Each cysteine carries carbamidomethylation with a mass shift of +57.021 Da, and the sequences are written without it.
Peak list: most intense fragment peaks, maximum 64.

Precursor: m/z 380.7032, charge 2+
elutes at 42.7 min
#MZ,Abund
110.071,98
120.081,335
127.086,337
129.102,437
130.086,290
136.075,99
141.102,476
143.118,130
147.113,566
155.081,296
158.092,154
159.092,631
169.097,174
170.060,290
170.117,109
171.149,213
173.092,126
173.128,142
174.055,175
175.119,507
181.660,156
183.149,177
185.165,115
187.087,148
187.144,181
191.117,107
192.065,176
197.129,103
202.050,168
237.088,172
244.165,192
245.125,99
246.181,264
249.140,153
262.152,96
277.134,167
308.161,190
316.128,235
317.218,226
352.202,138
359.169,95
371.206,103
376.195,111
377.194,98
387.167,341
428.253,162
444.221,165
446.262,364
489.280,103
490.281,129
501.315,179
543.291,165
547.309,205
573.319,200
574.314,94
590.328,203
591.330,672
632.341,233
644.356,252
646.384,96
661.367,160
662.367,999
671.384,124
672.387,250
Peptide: GAWEAVK
Estimated confidence: almost certain
Also possible: none close
Molecular formula: C35H53N9O10; Protein's organism: Mycobacterium tuberculosis; Observed mass: 759.392 Da
Ion assignments: 129.10: y1-H2O; 130.09: y1-NH3; 147.11: y1; 159.09: immonium W; 246.18: y2; 308.16: y5-NH3++; 317.22: y3; 387.17: int(AWE); 428.25: y4-H2O; 446.26: y4; 632.34: y5

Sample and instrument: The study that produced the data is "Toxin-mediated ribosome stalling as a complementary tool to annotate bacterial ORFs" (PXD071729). The sample material stems from Mycobacterium tuberculosis H37Rv. Enzyme: trypsin. Measured on Orbitrap Eclipse.